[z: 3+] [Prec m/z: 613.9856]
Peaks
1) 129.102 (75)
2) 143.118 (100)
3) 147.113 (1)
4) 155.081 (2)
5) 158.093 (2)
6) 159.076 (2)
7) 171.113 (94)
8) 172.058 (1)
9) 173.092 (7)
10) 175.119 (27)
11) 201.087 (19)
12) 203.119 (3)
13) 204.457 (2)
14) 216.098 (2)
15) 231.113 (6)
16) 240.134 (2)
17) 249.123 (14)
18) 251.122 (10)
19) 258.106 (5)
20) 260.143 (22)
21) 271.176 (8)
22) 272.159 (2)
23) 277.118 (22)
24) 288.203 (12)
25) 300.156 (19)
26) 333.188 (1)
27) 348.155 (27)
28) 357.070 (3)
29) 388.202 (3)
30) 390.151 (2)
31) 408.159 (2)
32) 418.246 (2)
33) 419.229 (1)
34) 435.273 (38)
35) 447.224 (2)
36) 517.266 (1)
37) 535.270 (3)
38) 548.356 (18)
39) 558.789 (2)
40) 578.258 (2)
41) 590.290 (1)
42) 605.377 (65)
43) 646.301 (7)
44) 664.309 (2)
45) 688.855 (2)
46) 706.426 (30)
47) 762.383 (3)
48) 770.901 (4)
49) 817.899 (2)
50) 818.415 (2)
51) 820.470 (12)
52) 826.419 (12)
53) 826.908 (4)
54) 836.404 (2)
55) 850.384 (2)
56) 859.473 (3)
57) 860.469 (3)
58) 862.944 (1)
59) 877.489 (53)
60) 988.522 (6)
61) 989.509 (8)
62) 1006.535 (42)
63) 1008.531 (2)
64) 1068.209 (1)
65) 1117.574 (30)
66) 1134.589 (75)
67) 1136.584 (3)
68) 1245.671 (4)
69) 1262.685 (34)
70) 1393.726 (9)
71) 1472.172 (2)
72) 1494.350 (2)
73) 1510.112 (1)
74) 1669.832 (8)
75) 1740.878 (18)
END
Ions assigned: {"y1 +R": 175.119, "y2 +L": 288.203, "y3 +F": 435.273, "y4 +L": 548.356, "y5 +G": 605.377, "y6 +T": 706.426, "y7 +N": 820.470, "y8 +G": 877.489, "y9 +E": 1006.535, "y10 +Q": 1134.589, "y11 +K": 1262.685, "y12 +M": 1393.726, "y13^2+ +F": 770.901, "y14 +E": 1669.832, "y15 +A": 1740.878, "b2 +VA": 171.113, "b3 +E": 300.156, "b4 +F": 447.224, "y1-NH3": 158.093, "y2-NH3": 271.176, "y3-NH3": 418.246, "y8-H2O": 859.473, "y8-NH3": 860.469, "y9-H2O": 988.522, "y9-NH3": 989.509, "y10-NH3": 1117.574, "y10-H2O^2+": 558.789, "y12-NH3^2+": 688.855, "y13-NH3^2+": 762.383, "y14-H2O^2+": 826.419, "y14-NH3^2+": 826.908, "a2": 143.118, "a3": 272.159, "a4": 419.229, "int TG": 159.076, "int AE-CO": 173.092, "int AE": 201.087, "int NT": 216.098, "int EF-CO": 249.123, "int QE": 258.106, "int MK": 260.143, "int EF": 277.118, "int AEF": 348.155, "int MKQ": 388.202, "int EFM-H2O": 390.151, "int EFM": 408.159, "int FMKQ": 535.270}
Leading candidate: VAEFMKQEGNTGLFLR (near certain)
Calculated monoisotopic mass: 1838.9349 Da
Error: +0.0 ppm
Explained intensity: 86%
Protein's organism: Nitrososphaera viennensis
Observed mass: 1838.935 Da

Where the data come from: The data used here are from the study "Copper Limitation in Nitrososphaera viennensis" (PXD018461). Organism of origin: Nitrososphaera viennensis EN76. Conditions of this sample: strain: EN76; material: cells; treatment: copper limitation (TETA chelator); time: 13 days; extract: TRIzol protein extract. Proteolytic enzyme: trypsin. MS instrument: Q Exactive Plus. Fragment peaks have been charge-reduced to 1+ wherever their charge could be determined.